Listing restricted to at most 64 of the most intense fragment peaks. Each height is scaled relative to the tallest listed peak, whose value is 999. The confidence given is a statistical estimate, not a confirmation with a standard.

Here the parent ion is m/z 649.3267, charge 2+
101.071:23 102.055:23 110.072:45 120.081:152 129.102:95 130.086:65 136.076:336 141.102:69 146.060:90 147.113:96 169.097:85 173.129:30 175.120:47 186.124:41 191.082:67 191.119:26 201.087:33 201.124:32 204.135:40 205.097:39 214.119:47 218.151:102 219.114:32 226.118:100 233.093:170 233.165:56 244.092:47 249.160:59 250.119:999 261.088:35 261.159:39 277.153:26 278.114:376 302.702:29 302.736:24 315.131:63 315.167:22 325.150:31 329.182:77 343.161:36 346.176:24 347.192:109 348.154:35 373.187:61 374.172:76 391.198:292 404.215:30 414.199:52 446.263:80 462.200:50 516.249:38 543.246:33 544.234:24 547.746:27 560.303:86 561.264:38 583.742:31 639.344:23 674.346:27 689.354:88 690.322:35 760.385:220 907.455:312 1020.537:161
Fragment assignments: y1 +K = 147.113, y2 +A = 218.151, y3 +E = 347.192, y4 +V = 446.263, y5 +N = 560.303, y6 +E = 689.354, y7 +A = 760.385, y8 +F = 907.455, y9 +L = 1020.537, b2 +NY = 278.114, b3 +L = 391.198, y1-H2O = 129.102, y1-NH3 = 130.086, y2-NH3 = 201.124, y3-H2O = 329.182, b2-NH3 = 261.088, b3-H2O = 373.187, b3-NH3 = 374.172, a2 = 250.119, int(NV-CO) = 186.124, int(FA-CO) = 191.119, int(AE) = 201.087, int(NV) = 214.119, int(FA) = 219.114, int(LF-CO) = 233.165, int(EN) = 244.092, int(YL-CO) = 249.160, int(LF) = 261.159, int(YL) = 277.153, int(AEN) = 315.131, int(ENV-H2O) = 325.150, int(ENV) = 343.161, int(FAE) = 348.154, int(AENV) = 414.199, int(FAEN) = 462.200, imm(E) = 102.055, imm(F) = 120.081, imm(Y) = 136.076
Best match: NYLFAENVEAK 0.99
PTMs: none; Elemental formula: C59H88N14O19; Calculated monoisotopic mass: 1296.6350 Da; Precursor error: +2.9 ppm; Share of listed intensity explained: 79%; Backbone bonds with an ion: 9 of 10; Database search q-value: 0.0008; Protein: NADH dehydrogenase [ubiquinone] 1 alpha subcomplex subunit 6 (nuo-3, O18236); Order not fixed by the main ion series: N1-Y2

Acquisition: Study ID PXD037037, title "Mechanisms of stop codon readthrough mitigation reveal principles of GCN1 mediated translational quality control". Species in the dataset: Caenorhabditis elegans and Homo sapiens. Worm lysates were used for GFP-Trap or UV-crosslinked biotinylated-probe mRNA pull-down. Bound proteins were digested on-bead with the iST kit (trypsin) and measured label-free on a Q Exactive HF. The sample was digested using trypsin. The peptide ions were fragmented by HCD; the mass spectrometer was Q Exactive HF.